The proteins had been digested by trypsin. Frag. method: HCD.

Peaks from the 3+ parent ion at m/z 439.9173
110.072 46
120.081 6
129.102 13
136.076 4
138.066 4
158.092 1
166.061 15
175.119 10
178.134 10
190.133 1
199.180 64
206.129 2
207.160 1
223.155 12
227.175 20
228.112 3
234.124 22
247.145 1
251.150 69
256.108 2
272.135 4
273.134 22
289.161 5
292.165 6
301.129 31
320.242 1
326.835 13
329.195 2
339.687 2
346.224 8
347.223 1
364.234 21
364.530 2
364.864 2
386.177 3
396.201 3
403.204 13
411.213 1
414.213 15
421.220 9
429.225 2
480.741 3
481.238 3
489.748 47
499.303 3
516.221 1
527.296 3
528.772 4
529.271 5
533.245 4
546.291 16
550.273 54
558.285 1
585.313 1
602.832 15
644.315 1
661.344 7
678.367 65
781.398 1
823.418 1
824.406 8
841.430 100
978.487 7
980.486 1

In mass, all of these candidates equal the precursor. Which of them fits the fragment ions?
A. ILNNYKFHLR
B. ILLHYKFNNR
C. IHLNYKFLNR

ILLHYKFNNR, choice B. Matched b and y ions per candidate: 4 for A, 13 for B and 5 for C.

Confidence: very high
Marked peaks: y6 841.430 | LH internal 251.150 | y5 678.367 | a2 199.180 | y4 550.273 | y7++ 489.748 | H immonium 110.072 | HY internal 301.129 | HY-CO internal 273.134 | LLH internal 364.234 | b2 227.175 | y8++ 546.291 | LHY internal 414.213 | y9++ 602.832 | y3 403.204 | y7+++ 326.835 | LH-CO internal 223.155 | y1 175.119 | y6++ 421.220 | y6-NH3 824.406 | y7 978.487 | y5-NH3 661.344 | YK internal 292.165 | F immonium 120.081 | y2 289.161 | Y immonium 136.076 | y4-NH3 533.245 | y2-NH3 272.135 | y7-NH3++ 481.238 | y3-NH3 386.177 | LLHY internal 527.296 | HYK internal 429.225 | y5++ 339.687 | y8+++ M+1 364.864 | y8+++ 364.530 | y1-NH3 158.092